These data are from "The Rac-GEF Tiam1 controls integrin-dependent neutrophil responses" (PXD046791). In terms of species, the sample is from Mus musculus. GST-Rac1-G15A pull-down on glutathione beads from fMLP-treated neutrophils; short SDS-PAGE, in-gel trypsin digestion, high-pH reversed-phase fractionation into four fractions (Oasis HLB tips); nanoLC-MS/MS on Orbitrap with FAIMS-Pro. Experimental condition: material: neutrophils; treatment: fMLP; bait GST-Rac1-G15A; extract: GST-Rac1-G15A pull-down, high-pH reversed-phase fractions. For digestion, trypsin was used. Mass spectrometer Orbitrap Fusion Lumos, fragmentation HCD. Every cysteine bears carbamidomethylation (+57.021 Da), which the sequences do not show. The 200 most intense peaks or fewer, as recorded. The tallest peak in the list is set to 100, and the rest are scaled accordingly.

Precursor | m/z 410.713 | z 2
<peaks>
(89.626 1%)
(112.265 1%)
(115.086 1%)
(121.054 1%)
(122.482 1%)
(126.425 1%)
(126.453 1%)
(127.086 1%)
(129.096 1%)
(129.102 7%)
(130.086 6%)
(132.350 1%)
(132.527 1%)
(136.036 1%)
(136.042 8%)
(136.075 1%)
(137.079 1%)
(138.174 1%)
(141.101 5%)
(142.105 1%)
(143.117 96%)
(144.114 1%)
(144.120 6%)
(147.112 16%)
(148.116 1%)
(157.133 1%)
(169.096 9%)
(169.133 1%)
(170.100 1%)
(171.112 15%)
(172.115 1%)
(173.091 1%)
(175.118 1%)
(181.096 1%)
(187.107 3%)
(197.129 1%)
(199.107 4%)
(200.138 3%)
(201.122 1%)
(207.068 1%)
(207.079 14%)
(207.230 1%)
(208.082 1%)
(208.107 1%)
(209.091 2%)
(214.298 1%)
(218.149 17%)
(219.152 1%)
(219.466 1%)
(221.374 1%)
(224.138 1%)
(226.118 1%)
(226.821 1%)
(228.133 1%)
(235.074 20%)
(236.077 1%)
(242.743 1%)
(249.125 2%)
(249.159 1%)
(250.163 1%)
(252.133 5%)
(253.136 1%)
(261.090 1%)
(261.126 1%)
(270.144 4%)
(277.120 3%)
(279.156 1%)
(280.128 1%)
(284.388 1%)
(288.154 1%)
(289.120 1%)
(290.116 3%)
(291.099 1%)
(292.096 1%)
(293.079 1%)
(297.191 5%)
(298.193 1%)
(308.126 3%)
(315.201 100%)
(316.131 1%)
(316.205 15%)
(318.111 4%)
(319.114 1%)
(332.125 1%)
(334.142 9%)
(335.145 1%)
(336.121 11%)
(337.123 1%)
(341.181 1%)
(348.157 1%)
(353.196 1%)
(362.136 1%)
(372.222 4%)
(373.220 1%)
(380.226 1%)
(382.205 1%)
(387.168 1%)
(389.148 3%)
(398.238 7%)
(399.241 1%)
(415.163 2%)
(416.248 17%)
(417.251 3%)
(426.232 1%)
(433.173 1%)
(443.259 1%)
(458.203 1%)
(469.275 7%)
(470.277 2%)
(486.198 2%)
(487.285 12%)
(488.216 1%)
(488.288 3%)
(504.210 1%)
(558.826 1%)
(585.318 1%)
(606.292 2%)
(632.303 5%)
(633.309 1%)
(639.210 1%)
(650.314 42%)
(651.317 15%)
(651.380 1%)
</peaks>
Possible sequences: {"GLM[Dioxidation]ATPAK": 0.90}
Modified residues: dioxidation on M3
Chemical formula: C34H61N9O12S
Theoretical neutral mass: 819.4160 Da
Intensity explained: 88%
Fragment ions: 129.102 y1-H2O+, 130.086 y1-NH3+, 141.101 int PA-CO, 142.105 int PA-CO 13C, 143.117 a2+, 144.120 a2+ 13C, 147.112 y1+, 148.116 y1+ 13C, 169.096 int PA, 170.100 int PA 13C, 171.112 b2+, 172.115 b2+ 13C, 173.091 int AT, 181.096 int TP-H2O, 199.107 int TP, 200.138 y2-H2O+, 201.122 y2-NH3+, 207.079 int M[Dioxidation]A-CO, 208.082 int M[Dioxidation]A-CO 13C, 218.149 y2+, 219.152 y2+ 13C, 235.074 int M[Dioxidation]A, 236.077 int M[Dioxidation]A 13C, 249.125 int LM[Dioxidation]-CO, 252.133 int ATP-H2O, 253.136 int ATP-H2O 13C, 270.144 int ATP, 277.120 int LM[Dioxidation], 297.191 y3-H2O+, 298.193 y3-H2O+ 13C, 315.201 y3+, 316.131 b3-H2O+, 316.205 y3+ 13C, 318.111 int M[Dioxidation]AT-H2O, 319.114 int M[Dioxidation]AT-H2O 13C, 334.142 b3+, 335.145 b3+ 13C, 336.121 int M[Dioxidation]AT, 337.123 int M[Dioxidation]AT 13C, 341.181 int ATPA, 348.157 int LM[Dioxidation]A, 382.205 y7++, 387.168 b4-H2O+, 398.238 y4-H2O+, 399.241 y4-H2O+ 13C, 416.248 y4+, 417.251 y4+ 13C, 433.173 int M[Dioxidation]ATP, 469.275 y5-H2O+, 470.277 y5-H2O+ 13C, 487.285 y5+, 488.216 b5-H2O+, 488.288 y5+ 13C, 632.303 y6-H2O+, 633.309 y6-H2O+ 13C, 650.314 y6+, 651.317 y6+ 13C